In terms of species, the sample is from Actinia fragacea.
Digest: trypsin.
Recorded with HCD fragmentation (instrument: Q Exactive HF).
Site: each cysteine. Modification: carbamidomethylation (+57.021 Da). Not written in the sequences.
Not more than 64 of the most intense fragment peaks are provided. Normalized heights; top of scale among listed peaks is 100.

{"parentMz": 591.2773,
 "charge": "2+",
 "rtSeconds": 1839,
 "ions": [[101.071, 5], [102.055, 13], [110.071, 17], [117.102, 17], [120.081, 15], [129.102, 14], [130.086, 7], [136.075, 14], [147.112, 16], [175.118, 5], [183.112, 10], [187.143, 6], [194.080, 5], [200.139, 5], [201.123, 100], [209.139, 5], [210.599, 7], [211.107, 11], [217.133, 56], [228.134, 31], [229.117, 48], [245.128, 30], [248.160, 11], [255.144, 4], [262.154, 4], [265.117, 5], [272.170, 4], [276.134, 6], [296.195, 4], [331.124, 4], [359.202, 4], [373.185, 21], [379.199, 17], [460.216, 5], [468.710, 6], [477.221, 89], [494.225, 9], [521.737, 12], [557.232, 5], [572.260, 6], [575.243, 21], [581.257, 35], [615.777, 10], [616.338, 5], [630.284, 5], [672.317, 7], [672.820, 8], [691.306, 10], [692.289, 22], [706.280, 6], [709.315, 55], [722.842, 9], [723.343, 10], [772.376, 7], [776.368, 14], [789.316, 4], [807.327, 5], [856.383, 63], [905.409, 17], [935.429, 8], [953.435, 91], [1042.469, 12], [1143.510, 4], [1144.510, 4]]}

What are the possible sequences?
VEPFQSDMTK (99%)

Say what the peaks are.
201.123 a2, 953.435 y8, 477.221 y8²⁺, 856.383 y7, 217.133 int(PF-CO), 709.315 y6, 229.117 b2, 581.257 y5, 245.128 int(PF), 692.289 y6-NH3, 575.243 int(PFQSD), 373.185 int(PFQ), 379.199 y3, 147.112 y1, 120.081 Imm-F, 129.102 y1-H2O, 102.055 Imm-E, 248.160 y2, 211.107 b2-H2O, 691.306 y6-H2O, 494.225 y4, 935.429 y8-H2O, 130.086 y1-NH3, 706.280 int(PFQSDM), 468.710 y8-NH3²⁺, 276.134 int(FQ), 101.071 Imm-Q, 460.216 int(PFQS), 331.124 int(QSD)
Apparently also in the isolation window: VQVTLSTHECSGLSPR [z=3] - 175.118 y1, 228.134 b2, 272.170 y2, 359.202 y3, 616.338 y6, 776.368 y7, 905.409 y8, 1042.469 y9, 1143.510 y10